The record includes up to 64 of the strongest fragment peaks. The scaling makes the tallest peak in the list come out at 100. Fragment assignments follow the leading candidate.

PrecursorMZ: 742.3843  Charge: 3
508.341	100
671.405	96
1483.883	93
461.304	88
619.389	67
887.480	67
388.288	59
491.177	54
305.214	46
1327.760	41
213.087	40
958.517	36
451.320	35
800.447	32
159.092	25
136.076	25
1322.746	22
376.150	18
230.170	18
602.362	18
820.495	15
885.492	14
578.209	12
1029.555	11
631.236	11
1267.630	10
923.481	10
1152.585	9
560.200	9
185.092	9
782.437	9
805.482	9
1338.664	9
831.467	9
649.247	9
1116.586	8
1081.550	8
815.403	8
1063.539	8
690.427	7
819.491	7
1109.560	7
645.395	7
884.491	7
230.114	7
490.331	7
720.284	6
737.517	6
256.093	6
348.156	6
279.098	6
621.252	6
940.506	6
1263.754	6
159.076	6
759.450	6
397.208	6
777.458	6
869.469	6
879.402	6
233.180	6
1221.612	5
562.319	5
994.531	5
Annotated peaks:
508.341  y_2
671.405  y_3
619.389  b_2
887.480  y_5
491.177  internal PDYD
305.214  tag ion
213.087  internal PD
958.517  y_6
451.320  y_1
800.447  y_4
159.092  imm W
136.076  imm Y
376.150  internal PDY
602.362  b_2-NH3
578.209  internal PDYDS
1029.555  y_7
1267.630  b_8
185.092  internal PD-CO
782.437  y_4-H2O
1338.664  b_9
831.467  b_4
649.247  internal PDYDSA
1116.586  y_8
1109.560  b_6
230.114  internal SAA
490.331  y_2-H2O
279.098  internal DY
940.506  y_6-H2O
159.076  internal SA
869.469  y_5-H2O
879.402  b_13-NH3 2+
994.531  b_5
Potential peptides: {"WK[TMTpro]PDYDSAASEYGK[TMTpro]": "high"}
Modifications: a TMTpro tag on K2 and a TMTpro tag on K14
Bond coverage: 11 of 13
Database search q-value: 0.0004
Precursor neutral mass: 2224.131 Da

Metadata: The sample material stems from Rattus norvegicus. Sample details: material: hippocampus; time: young adult (8 weeks old at start); tmt mix: ethanol gavage and water gavage rats; fraction: 22. Cleaved with trypsin. Instrument = Q Exactive HF.